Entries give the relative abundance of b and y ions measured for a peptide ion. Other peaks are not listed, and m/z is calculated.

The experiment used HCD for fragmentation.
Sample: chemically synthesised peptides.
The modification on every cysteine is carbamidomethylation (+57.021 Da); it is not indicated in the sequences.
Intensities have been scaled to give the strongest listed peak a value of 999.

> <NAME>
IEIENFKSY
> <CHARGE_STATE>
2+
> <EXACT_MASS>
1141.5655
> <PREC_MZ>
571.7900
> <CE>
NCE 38
1029.489:40 "y(8)"
900.446:70 "y(7)"
787.362:90 "y(6)"
658.320:100 "y(5)"
544.277:110 "y(4)"
397.208:340 "y(3)"
356.218:30 "b(3)"
269.113:90 "y(2)"
243.134:999 "b(2)"
182.081:160 "y(1)"

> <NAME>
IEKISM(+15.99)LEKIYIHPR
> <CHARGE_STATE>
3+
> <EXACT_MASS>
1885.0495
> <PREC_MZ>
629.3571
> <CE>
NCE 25
886.990:285 "y(14)^2"
822.469:999 "y(13)^2"
798.462:285 "y(6)"
758.421:714 "y(12)^2"
701.879:571 "y(11)^2"
685.378:571 "y(5)"
601.347:285 "b(10)^2"
522.315:285 "y(4)"
409.231:143 "y(3)"
272.172:143 "y(2)"
243.134:428 "b(2)"

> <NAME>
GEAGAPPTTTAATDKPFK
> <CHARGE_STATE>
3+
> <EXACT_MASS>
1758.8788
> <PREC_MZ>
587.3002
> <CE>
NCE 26
1277.674:20 "y(12)"
978.525:10 "y(9)"
877.478:10 "y(8)"
806.441:20 "y(7)"
787.415:220 "y(16)^2"
751.896:150 "y(15)^2"
723.385:50 "y(14)^2"
687.867:999 "y(13)^2"
639.340:50 "y(12)^2"
519.329:20 "y(4)"
391.234:20 "y(3)"
386.167:50 "b(5)"
315.130:20 "b(4)"
258.108:60 "b(3)"
187.071:170 "b(2)"

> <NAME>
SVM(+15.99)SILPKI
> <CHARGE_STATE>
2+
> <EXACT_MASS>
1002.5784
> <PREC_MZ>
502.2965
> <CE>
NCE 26
817.485:999 "y(7)"
744.396:20 "b(7)"
670.450:400 "y(6)"
647.343:110 "b(6)"
583.418:90 "y(5)"
534.259:110 "b(5)"
470.334:290 "y(4)"
458.780:80 "y(8)^2"
436.749:10 "b(8)^2"
421.175:80 "b(4)"
409.246:480 "y(7)^2"
357.250:839 "y(3)"
334.143:150 "b(3)"
260.197:100 "y(2)"
187.108:410 "b(2)"
132.102:30 "y(1)"

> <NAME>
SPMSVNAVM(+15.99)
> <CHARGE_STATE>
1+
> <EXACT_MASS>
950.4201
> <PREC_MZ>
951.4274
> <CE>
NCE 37
687.313:206 "b(7)"
616.276:159 "b(6)"
502.233:159 "b(5)"
450.202:63 "y(4)"
403.165:698 "b(4)"
336.159:63 "y(3)"
316.133:999 "b(3)"
265.122:587 "y(2)"
185.092:650 "b(2)"
166.053:967 "y(1)"

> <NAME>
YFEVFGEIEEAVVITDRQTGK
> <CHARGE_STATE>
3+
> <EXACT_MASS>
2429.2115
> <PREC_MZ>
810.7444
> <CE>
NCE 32
1744.908:55 "y(16)"
1558.844:74 "y(14)"
1445.759:333 "y(13)"
1316.717:296 "y(12)"
1187.674:389 "y(11)"
1134.081:55 "y(20)^2"
1116.637:444 "y(10)"
1060.547:351 "y(19)^2"
1017.569:943 "y(9)"
996.026:351 "y(18)^2"
946.492:925 "y(17)^2"
918.500:740 "y(8)"
872.957:647 "y(16)^2"
844.447:111 "y(15)^2"
805.416:537 "y(7)"
779.925:204 "y(14)^2"
723.383:222 "y(13)^2"
704.369:111 "y(6)"
658.862:74 "y(12)^2"
594.341:37 "y(11)^2"
589.342:278 "y(5)"
558.822:37 "y(10)^2"
539.250:148 "b(4)"
459.754:37 "y(8)^2"
440.182:777 "b(3)"
311.139:999 "b(2)"
305.182:74 "y(3)"
204.134:92 "y(2)"
147.113:92 "y(1)"

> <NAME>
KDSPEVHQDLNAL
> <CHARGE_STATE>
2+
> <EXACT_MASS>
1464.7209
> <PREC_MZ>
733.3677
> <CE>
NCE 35
1337.633:20 "y(12)"
1334.634:10 "b(12)"
1263.596:30 "b(11)"
1222.606:30 "y(11)"
1149.553:100 "b(10)"
1036.469:130 "b(9)"
921.442:90 "b(8)"
909.479:20 "y(8)"
810.410:210 "y(7)"
793.384:490 "b(7)"
673.352:20 "y(6)"
667.820:160 "b(12)^2"
656.325:290 "b(6)"
632.302:390 "b(11)^2"
575.280:260 "b(10)^2"
557.257:130 "b(5)"
518.738:999 "b(9)^2"
461.225:140 "b(8)^2"
405.709:70 "y(7)^2"
397.196:80 "b(7)^2"
331.161:250 "b(3)"
317.182:70 "y(3)"
244.129:360 "b(2)"
203.139:190 "y(2)"
132.102:130 "y(1)"

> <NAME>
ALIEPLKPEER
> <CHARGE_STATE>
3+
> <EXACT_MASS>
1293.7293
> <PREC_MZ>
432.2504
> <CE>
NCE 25
868.489:170 "y(7)"
771.436:30 "y(6)"
658.352:80 "y(5)"
612.353:100 "y(10)^2"
555.811:699 "y(9)^2"
530.257:230 "y(4)"
499.269:200 "y(8)^2"
434.748:999 "y(7)^2"
427.255:10 "b(4)"
386.222:20 "y(6)^2"
329.680:40 "y(5)^2"
304.162:70 "y(2)"
298.213:30 "b(3)"
185.128:200 "b(2)"
175.119:20 "y(1)"

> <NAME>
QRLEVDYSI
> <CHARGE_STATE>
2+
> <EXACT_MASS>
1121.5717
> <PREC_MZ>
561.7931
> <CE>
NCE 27
991.484:390 "b(8)"
904.452:659 "b(7)"
741.389:999 "b(6)"
626.362:160 "b(5)"
527.294:150 "b(4)"
452.730:60 "b(7)^2"
371.198:110 "b(6)^2"
219.134:629 "y(2)"
132.102:360 "y(1)"

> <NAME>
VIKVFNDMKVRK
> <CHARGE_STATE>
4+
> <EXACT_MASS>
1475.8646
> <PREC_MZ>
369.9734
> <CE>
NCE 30
1037.556:140 "y(8)"
890.488:230 "y(7)"
776.445:110 "y(6)"
661.418:120 "y(5)"
632.863:460 "y(10)^2"
568.816:999 "y(9)^2"
530.377:350 "y(4)"
519.282:549 "y(8)^2"
459.939:80 "y(11)^3"
445.747:180 "y(7)^2"
422.245:160 "y(10)^3"
402.282:390 "y(3)"
388.726:80 "y(6)^2"
341.255:60 "b(3)"
331.213:509 "y(5)^2"
303.214:90 "y(2)"
265.692:60 "y(4)^2"
213.160:40 "b(2)"
147.113:140 "y(1)"